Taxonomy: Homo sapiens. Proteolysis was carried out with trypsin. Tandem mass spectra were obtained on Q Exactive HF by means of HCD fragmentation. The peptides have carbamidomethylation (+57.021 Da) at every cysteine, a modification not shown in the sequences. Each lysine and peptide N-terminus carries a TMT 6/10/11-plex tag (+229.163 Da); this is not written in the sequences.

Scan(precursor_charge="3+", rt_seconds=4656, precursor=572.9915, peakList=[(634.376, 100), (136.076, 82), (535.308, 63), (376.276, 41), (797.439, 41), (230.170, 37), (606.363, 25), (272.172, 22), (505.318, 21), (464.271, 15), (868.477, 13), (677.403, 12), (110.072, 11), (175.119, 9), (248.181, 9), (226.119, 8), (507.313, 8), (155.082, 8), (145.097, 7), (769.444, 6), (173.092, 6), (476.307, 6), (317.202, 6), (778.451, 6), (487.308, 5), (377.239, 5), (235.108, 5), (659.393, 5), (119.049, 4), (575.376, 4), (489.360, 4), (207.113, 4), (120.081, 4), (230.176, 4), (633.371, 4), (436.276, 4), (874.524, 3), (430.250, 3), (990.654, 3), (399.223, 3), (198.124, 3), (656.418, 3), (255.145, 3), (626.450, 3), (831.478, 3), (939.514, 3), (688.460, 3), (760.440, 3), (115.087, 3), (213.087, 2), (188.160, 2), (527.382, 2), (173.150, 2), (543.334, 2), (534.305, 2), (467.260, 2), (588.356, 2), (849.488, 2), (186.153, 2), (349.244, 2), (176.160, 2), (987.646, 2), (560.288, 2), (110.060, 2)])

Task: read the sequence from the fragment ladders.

The precursor m/z of 572.9915 at charge 3+ translates to a neutral mass of 1715.953 Da.

y ions read from the C-terminal end; the starting point is water plus a proton (19.018):
y1 376.276: +357.258 = K(+229.16)
y2 505.318: +129.042 = E
y3 606.363: +101.045 = T
y4 677.403: +71.040 = A
y5 778.451: +101.048 = T
y6 849.488: +71.037 = A
Last y -> MH+ (whole peptide): 867.47 = an open gap

b ions in order from the N-terminus, measured from a proton (1.007):
b1 317.202: +316.195 = S with the terminal +229.16
b2 464.271: +147.069 = F
b3 535.308: +71.037 = A
b4 634.376: +99.068 = V
b5 797.439: +163.063 = Y
b6 868.477: +71.038 = A
b7 939.514: +71.037 = A

The peptide assignment is SFAVYAATATEK, for which the calculated mass is 1715.950 Da.

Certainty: very strong
Fragment annotation: 120.081 Imm-F, 136.076 Imm-Y, 145.097 internal AT-CO, 155.082 internal AT-H2O, 173.092 internal AT, 207.113 internal YA-CO, 230.170 cleaved tag, 235.108 internal YA, 317.202 b1, 376.276 y1, 436.276 a2, 464.271 b2, 487.308 y2-H2O, 505.318 y2, 507.313 a3, 535.308 b3, 588.356 y3-H2O, 606.363 y3, 634.376 b4, 659.393 y4-H2O, 677.403 y4, 760.440 y5-H2O, 769.444 a5, 778.451 y5, 797.439 b5, 831.478 y6-H2O, 849.488 y6, 868.477 b6, 939.514 b7